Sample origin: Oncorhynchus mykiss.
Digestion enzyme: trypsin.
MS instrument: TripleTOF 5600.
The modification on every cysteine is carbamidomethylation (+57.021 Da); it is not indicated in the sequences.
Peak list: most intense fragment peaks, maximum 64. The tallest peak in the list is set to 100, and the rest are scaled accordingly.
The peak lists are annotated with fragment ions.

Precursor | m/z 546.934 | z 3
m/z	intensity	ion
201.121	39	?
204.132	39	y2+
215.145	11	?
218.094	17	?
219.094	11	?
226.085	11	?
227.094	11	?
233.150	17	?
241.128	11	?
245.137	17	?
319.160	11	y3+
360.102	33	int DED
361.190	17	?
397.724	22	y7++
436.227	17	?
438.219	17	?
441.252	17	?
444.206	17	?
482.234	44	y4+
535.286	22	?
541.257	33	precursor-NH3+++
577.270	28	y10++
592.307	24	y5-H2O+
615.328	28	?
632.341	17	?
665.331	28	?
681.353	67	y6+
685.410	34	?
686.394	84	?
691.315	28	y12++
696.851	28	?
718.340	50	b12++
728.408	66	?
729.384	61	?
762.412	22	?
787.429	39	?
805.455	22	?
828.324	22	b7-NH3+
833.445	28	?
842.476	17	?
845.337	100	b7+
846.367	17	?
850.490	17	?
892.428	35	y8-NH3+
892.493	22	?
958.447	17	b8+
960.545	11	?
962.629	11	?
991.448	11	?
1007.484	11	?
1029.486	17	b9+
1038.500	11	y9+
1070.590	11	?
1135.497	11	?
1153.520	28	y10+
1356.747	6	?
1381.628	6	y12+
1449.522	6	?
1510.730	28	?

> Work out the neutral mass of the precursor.
First m/z − 1.00728, then × 3: 1637.780 Da.

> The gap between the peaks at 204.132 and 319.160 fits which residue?
The residue mass of aspartate (D) is 115.027, which matches the gap of 115.028.

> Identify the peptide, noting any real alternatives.
KEDIDEDIAKYDGK (confidence 99%)

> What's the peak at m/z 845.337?
m/z 845.337 is assigned as b7+, that is, the first 7 residues (KEDIDED), charge 1+.